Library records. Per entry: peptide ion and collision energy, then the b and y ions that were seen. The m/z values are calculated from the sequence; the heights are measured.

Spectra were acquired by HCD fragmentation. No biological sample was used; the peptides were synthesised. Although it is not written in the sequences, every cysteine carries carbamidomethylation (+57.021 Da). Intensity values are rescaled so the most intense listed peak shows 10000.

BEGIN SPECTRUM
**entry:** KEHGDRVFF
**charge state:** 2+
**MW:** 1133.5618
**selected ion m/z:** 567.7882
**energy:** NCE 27
ProductMz, Int., Ion
166.086, 1268, y1
258.145, 1091, b2
313.155, 804, y2
395.204, 1289, b3
439.219, 10000, y7++
485.249, 4363, b8++
503.741, 1929, y8++
740.373, 3589, y6
877.432, 5840, y7
1006.474, 2815, y8
END SPECTRUM

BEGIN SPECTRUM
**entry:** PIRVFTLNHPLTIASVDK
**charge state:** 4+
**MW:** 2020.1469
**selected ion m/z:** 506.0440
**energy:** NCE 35
ProductMz, Int., Ion
147.113, 10000, y1
211.144, 7280, b2
262.140, 7109, y2
357.719, 1055, b6++
360.210, 1564, b9+++
361.208, 2396, y3
448.240, 7339, y4
466.314, 1342, b4
471.282, 1290, b8++
472.277, 3301, y9++
519.277, 7451, y5
519.287, 7451, y14+++
539.811, 5967, b9++
540.806, 2479, y10++
588.338, 1058, b10++
597.828, 1552, y11++
604.344, 1589, y16+++
632.361, 3662, y6
642.039, 2430, y17+++
644.880, 2386, b11++
654.370, 1552, y12++
695.404, 5010, b12++
714.430, 1697, b6
733.409, 7031, y7
787.464, 2383, b14++
827.514, 1472, b7
846.493, 1726, y8
941.557, 7900, b8
943.546, 5132, y9
1078.616, 1606, b9
END SPECTRUM

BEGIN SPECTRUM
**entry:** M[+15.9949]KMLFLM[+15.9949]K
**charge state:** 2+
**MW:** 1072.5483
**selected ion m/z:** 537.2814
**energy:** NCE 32
ProductMz, Int., Ion
147.113, 4873, y1
276.138, 6489, b2
294.148, 6357, y2
334.169, 150, b5++
390.711, 314, b6++
407.178, 4275, b3
407.232, 3582, y3
463.764, 1660, y7++
520.262, 1982, b4
554.301, 5215, y4
667.385, 5444, y5
780.415, 3474, b6
798.425, 10000, y6
926.520, 1263, y7
END SPECTRUM

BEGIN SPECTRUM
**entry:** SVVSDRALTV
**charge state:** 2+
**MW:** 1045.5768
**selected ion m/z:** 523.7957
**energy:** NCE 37
ProductMz, Int., Ion
118.086, 1142, y1
187.108, 7275, b2
219.134, 2654, y2
286.176, 466, b3
322.672, 40, b6++
332.218, 43, y3
373.208, 47, b4
559.356, 1335, y5
644.336, 1024, b6
674.383, 938, y6
715.373, 929, b7
761.415, 7837, y7
828.457, 1026, b8
860.484, 10000, y8
929.505, 298, b9
959.552, 50, y9
END SPECTRUM

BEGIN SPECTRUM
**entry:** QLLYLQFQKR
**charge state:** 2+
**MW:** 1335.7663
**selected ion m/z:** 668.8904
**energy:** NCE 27
ProductMz, Int., Ion
175.119, 2698, y1
242.150, 7935, b2
303.214, 1213, y2
353.703, 269, y5++
355.234, 7100, b3
410.245, 1320, y6++
431.272, 1705, y3
491.777, 3076, y7++
518.297, 1971, b4
548.319, 7246, y8++
578.341, 4753, y4
604.861, 2462, y9++
631.381, 694, b5
706.399, 8354, y5
759.440, 319, b6
819.484, 8647, y6
906.508, 186, b7
982.547, 10000, y7
1034.567, 150, b8
1095.631, 8887, y8
1162.662, 140, b9
1208.715, 465, y9
END SPECTRUM

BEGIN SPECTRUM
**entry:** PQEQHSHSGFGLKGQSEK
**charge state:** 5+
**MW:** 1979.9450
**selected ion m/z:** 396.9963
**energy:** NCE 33
ProductMz, Int., Ion
147.113, 4119, y1
226.119, 3757, b2
276.155, 1080, y2
282.128, 1613, b7+++
310.643, 704, b5++
311.139, 767, b8+++
338.685, 2910, y6++
354.159, 421, b6++
355.161, 1921, b3
363.187, 3372, y3
395.227, 656, y7++
422.688, 2576, b7++
423.738, 4387, y8++
466.204, 978, b8++
483.220, 1005, b4
491.246, 809, y4
494.715, 2305, b9++
497.272, 1436, y9++
500.251, 608, y14+++
525.783, 1418, y10++
548.267, 10000, y5
568.249, 528, b10++
569.299, 855, y11++
596.760, 2499, b11++
620.279, 909, b5
653.302, 440, b12++
676.362, 4604, y6
681.344, 380, y13++
707.311, 1035, b6
789.446, 523, y7
846.468, 989, y8
END SPECTRUM

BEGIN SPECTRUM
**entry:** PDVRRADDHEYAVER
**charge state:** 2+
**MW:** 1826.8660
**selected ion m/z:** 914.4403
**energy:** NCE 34
ProductMz, Int., Ion
175.119, 7798, y1
213.087, 406, b2
304.162, 473, y2
312.155, 179, b3
403.230, 277, y3
463.228, 246, b8++
468.257, 897, b4
474.267, 537, y4
531.757, 179, b9++
596.279, 335, b10++
624.358, 485, b5
637.330, 2333, y5
677.810, 427, b11++
680.816, 565, y11++
758.866, 246, y12++
762.863, 250, b13++
766.373, 388, y6
808.400, 9175, y13++
810.422, 2593, b7
827.384, 1666, b14++
865.914, 151, y14++
903.432, 10000, y7
925.449, 2190, b8
1018.459, 4221, y8
1133.486, 378, y9
1191.550, 189, b10
1204.523, 832, y10
1360.624, 229, y11
1653.762, 522, b14
END SPECTRUM

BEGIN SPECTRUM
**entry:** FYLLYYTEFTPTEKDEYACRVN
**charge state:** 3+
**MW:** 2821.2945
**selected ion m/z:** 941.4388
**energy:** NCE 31
ProductMz, Int., Ion
133.061, 143, y1
311.139, 10000, b2
388.230, 209, y3
424.223, 5781, b3
537.307, 701, b4
548.261, 494, y4
577.767, 203, y9++
619.298, 752, y5
642.288, 383, y10++
692.812, 210, y11++
700.370, 308, b5
741.338, 3289, y12++
782.361, 893, y6
791.862, 1688, y13++
865.396, 1299, y14++
911.404, 1162, y7
929.917, 1221, y15++
980.441, 2800, y16++
1026.431, 1011, y8
1061.973, 4141, y17++
1143.505, 4363, y18++
1154.526, 822, y9
1200.047, 2468, y19++
1256.589, 1385, y20++
1283.568, 302, y10
1338.120, 135, y21++
1384.616, 240, y11
1481.669, 3542, y12
1582.717, 883, y13
1729.785, 230, y14
END SPECTRUM

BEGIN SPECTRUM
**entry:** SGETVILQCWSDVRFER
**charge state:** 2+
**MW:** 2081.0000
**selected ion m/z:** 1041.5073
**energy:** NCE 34
ProductMz, Int., Ion
145.061, 928, b2
175.119, 6870, y1
274.103, 2910, b3
304.162, 817, y2
375.151, 3950, b4
451.230, 1945, y3
474.219, 5093, b5
587.304, 3113, b6
691.817, 1069, y10++
700.388, 987, b7
706.399, 10000, y5
748.359, 2131, y11++
804.901, 1677, y12++
821.426, 831, y6
828.446, 575, b8
854.435, 1104, y13++
904.959, 2322, y14++
908.458, 656, y7
1254.568, 833, y9
1382.627, 842, y10
1495.711, 632, y11
1608.795, 901, y12
1907.896, 762, b16
END SPECTRUM

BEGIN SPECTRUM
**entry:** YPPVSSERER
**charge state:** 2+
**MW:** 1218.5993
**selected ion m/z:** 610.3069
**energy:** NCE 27
ProductMz, Int., Ion
175.119, 3726, y1
261.123, 2847, b2
460.263, 1754, y3
480.249, 4941, y8++
528.775, 10000, y9++
589.305, 1520, y4
760.351, 617, b7
763.369, 831, y6
959.490, 7222, y8
1045.495, 2581, b9
END SPECTRUM

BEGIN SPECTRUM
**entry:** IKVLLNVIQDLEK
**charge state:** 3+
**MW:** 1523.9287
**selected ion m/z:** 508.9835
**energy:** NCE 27
ProductMz, Int., Ion
147.113, 695, y1
276.155, 772, y2
316.666, 706, y5++
341.237, 1247, b6++
373.208, 1727, y6++
389.239, 782, y3
390.771, 1216, b7++
422.742, 723, y7++
504.266, 2751, y4
632.325, 10000, y5
681.466, 2991, b6
745.409, 8555, y6
780.534, 6216, b7
844.477, 1991, y7
958.520, 668, y8
END SPECTRUM

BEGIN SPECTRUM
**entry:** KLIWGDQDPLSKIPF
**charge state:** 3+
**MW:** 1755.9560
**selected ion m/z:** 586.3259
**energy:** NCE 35
ProductMz, Int., Ion
166.086, 700, y1
242.186, 679, b2
263.139, 10000, y2
355.270, 2878, b3
357.203, 129, b6++
376.223, 897, y3
401.247, 3547, y7++
478.745, 418, b8++
504.318, 193, y4
527.272, 408, b9++
541.350, 1520, b4
591.350, 1650, y5
598.371, 636, b5
704.434, 521, y6
713.398, 1458, b6
747.919, 424, b13++
801.487, 753, y7
841.457, 792, b7
956.484, 4138, b8
1053.536, 121, b9
1166.620, 595, b10
1253.652, 436, b11
END SPECTRUM